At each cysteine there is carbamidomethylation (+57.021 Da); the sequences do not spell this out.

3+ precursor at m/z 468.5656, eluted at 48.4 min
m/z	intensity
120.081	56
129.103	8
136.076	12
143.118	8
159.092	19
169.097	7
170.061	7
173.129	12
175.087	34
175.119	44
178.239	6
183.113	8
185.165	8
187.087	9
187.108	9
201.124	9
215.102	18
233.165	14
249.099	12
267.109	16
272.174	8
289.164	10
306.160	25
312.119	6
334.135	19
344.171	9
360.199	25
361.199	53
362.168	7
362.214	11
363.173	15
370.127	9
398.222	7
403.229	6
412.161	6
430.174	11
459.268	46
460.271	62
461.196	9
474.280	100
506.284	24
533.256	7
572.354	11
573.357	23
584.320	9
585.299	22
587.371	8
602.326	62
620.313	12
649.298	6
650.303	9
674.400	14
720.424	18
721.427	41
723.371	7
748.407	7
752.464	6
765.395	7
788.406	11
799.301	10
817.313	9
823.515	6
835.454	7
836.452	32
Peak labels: 175.119 [y1], 361.199 [y2], 474.280 [y3], 587.371 [y4], 674.400 [y5], 267.109 [b2], 430.174 [b3], 817.313 [b7], 344.171 [y2-NH3], 249.099 [b2-H2O], 412.161 [b3-H2O], 799.301 [b7-H2O], 136.076 [imm(Y)], 159.092 [imm(W)]
Candidate peptides:
#1 EHYQGDSILWR | very likely
Modified residues: none
Molecular formula: C63H90N18O19
Calculated mass: 1402.6630 Da
Explained intensity: 29%
Backbone bonds with an ion: 7 of 10
Observed mass: 1402.675 Da
Apparently also in the isolation window: VDFIVAGGR (2+, m/z 467.26): 215.102 [b2], 289.164 [y3], 360.199 [y4], 459.268 [y5], 572.354 [y6]

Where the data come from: Taxon: Moorella thermoacetica ATCC 39073. Conditions of this sample: strain: ATCC 39073. The peptides come from proteins digested with trypsin. Setup: Orbitrap Fusion Lumos, HCD.